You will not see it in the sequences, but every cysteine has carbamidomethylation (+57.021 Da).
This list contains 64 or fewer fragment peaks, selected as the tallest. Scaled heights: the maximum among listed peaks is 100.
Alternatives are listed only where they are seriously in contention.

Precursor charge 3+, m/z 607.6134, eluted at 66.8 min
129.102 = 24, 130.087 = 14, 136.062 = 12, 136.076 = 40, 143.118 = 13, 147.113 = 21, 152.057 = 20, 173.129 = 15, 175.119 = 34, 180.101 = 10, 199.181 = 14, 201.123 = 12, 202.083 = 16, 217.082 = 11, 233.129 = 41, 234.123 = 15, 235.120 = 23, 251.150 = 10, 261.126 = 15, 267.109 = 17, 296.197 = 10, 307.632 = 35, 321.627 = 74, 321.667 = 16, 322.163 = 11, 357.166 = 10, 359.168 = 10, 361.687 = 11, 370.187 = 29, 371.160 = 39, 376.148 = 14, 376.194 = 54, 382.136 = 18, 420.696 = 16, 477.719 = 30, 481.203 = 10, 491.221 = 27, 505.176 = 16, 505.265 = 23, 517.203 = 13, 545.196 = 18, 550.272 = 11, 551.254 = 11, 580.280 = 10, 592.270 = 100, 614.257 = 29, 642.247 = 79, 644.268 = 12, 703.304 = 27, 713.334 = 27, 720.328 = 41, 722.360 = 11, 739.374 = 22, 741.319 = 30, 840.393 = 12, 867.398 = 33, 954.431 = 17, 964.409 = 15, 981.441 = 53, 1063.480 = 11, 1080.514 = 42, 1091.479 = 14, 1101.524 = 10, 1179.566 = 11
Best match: PYDEHVVNFQTDNSR
Match confidence: 0.99
Elemental formula: C78H113N23O28
Error: +3.2 ppm
Explained intensity: 67%
Bond coverage: 11 of 14
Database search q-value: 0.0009
Taxon: Caenorhabditis elegans
Neutral mass: 1819.818 Da
Fragment assignments:
129.102 = 24 unknown, 130.087 = 14 unknown, 136.062 = 12 unknown, 136.076 = 40 imm(Y), 143.118 = 13 unknown, 147.113 = 21 unknown, 152.057 = 20 unknown, 173.129 = 15 unknown, 175.119 = 34 y1, 180.101 = 10 unknown, 199.181 = 14 unknown, 201.123 = 12 unknown, 202.083 = 16 int(NS), 217.082 = 11 int(TD), 233.129 = 41 a2, 234.123 = 15 unknown, 235.120 = 23 unknown, 251.150 = 10 unknown, 261.126 = 15 b2, 267.109 = 17 int(EH), 296.197 = 10 unknown, 307.632 = 35 unknown, 321.627 = 74 b5 2+, 321.667 = 16 unknown, 322.163 = 11 unknown, 357.166 = 10 unknown, 359.168 = 10 y3-NH3, 361.687 = 11 unknown, 370.187 = 29 unknown, 371.160 = 39 b6 2+, 376.148 = 14 b3, 376.194 = 54 y3, 382.136 = 18 int(DEH), 420.696 = 16 b7 2+, 477.719 = 30 b8 2+, 481.203 = 10 int(DEHV), 491.221 = 27 y4, 505.176 = 16 unknown, 505.265 = 23 unknown, 517.203 = 13 unknown, 545.196 = 18 int(YDEH), 550.272 = 11 unknown, 551.254 = 11 b9 2+, 580.280 = 10 unknown, 592.270 = 100 y5, 614.257 = 29 a5, 642.247 = 79 b5, 644.268 = 12 unknown, 703.304 = 27 y6-NH3, 713.334 = 27 unknown, 720.328 = 41 y6, 722.360 = 11 unknown, 739.374 = 22 unknown, 741.319 = 30 b6, 840.393 = 12 b7, 867.398 = 33 y7, 954.431 = 17 b8, 964.409 = 15 y8-NH3, 981.441 = 53 y8, 1063.480 = 11 y9-NH3, 1080.514 = 42 y9, 1091.479 = 14 unknown, 1101.524 = 10 unknown, 1179.566 = 11 y10

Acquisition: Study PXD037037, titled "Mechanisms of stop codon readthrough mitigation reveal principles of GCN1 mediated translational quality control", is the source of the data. The study's record names Caenorhabditis elegans and Homo sapiens. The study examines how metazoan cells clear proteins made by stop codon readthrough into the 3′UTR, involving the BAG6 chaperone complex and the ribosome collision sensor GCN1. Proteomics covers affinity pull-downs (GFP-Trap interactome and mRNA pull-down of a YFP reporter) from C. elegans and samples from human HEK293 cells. The protease used was trypsin. Acquisition details: instrument Q Exactive HF, fragmentation HCD.